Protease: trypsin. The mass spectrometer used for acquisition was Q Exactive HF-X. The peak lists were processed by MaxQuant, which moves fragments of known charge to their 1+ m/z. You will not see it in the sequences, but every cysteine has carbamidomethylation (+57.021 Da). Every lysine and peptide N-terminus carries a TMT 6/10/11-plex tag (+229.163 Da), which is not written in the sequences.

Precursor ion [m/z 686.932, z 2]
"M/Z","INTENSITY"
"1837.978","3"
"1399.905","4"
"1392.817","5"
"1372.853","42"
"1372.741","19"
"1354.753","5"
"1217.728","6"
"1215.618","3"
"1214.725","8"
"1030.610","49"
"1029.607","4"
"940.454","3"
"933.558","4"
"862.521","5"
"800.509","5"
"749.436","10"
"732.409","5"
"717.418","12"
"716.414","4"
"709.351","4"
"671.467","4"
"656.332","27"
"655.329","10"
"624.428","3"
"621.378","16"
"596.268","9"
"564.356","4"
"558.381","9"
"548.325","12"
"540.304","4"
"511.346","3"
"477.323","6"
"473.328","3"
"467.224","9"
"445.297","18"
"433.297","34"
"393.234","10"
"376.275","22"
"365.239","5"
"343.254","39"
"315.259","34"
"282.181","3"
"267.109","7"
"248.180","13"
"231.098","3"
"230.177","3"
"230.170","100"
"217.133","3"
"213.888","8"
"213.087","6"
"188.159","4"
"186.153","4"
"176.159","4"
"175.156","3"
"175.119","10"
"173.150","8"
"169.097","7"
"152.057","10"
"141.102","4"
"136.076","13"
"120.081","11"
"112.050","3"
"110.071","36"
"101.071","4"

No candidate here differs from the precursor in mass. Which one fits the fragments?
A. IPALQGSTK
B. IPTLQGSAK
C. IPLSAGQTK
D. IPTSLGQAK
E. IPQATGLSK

A, that is, IPALQGSTK.

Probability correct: 99%
Assignments:
mz,ion
101.071,imm(Q)
230.170,intact tag
282.181,internal PAL
315.259,a1
343.254,b1
376.275,y1
477.323,y2
511.346,b3
564.356,y3
621.378,y4
624.428,b4
732.409,y5-17
749.436,y5
862.521,y6
933.558,y7
1030.610,y8
1372.853,precursor